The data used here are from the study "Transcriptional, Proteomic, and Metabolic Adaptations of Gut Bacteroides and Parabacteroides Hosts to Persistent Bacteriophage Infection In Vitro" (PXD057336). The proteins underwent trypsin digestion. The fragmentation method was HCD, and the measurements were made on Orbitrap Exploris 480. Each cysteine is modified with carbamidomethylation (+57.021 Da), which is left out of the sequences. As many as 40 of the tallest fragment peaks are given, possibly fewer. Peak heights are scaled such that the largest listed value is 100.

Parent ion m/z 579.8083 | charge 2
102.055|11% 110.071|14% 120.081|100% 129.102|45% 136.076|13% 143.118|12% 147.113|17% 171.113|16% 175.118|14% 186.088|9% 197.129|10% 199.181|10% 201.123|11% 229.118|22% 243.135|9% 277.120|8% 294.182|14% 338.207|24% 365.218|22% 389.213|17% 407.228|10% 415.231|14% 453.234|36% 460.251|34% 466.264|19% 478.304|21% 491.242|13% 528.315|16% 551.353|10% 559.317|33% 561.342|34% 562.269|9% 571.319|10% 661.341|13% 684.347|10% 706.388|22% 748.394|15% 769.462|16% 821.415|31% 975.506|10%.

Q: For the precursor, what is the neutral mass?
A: Neutral mass: 1157.602 Da; formula: (m/z − 1.00728) × 2.

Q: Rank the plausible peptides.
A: (-17.03)-QLLDFVANQK
Estimated probability: 90%
Alternatives: none close

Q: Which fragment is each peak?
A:
- 120.081: Imm-F
- 129.102: y1-H2O
- 453.234: b4
- 460.251: y4
- 559.317: y5
- 821.415: y7
- 338.207: b3
- 229.118: int(LD)
- 706.388: y6
- 147.113: y1
- 389.213: y3
- 171.113: int(VA)
- 143.118: int(VA-CO)
- 201.123: int(LD-CO)
- 197.129: a2
- 186.088: int(AN)

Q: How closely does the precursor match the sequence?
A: Since the calculated m/z is 579.8113, the error works out to -5.2 ppm.

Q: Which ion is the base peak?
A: m/z 120.081 is assigned as Imm-F, that is, the immonium ion of phenylalanine.